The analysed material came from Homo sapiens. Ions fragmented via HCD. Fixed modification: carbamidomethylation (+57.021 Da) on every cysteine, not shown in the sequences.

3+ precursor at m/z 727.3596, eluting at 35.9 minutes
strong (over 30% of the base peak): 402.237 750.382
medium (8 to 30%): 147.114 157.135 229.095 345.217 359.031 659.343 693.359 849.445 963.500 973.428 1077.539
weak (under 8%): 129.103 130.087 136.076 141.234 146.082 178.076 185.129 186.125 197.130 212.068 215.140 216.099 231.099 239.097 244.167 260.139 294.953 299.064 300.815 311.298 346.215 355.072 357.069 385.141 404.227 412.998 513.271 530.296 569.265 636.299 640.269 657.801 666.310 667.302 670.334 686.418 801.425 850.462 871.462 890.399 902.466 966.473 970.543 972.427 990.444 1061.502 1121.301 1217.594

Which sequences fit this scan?
IATNGETSDTLNNVGYQGPTK 99%

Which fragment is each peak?
y7 750.382; y4 402.237; y8 849.445; y6 693.359; y10 1077.539; y9 963.500; internal NN 229.095; y3 345.217; a2 157.135; y1 147.114; immonium Y 136.076; b2 185.129; b10 990.444; y5-NH3 513.271; y5 530.296; internal ET 231.099; b10-H2O 972.427; b6-NH3 569.265; y1-H2O 129.103; internal TL 215.140; internal TL-H2O 197.130; y1-NH3 130.087; internal TN 216.099

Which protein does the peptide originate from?
Leucine-rich repeat flightless-interacting protein 1 (LRRFIP1, Q32MZ4), residues 259 to 279.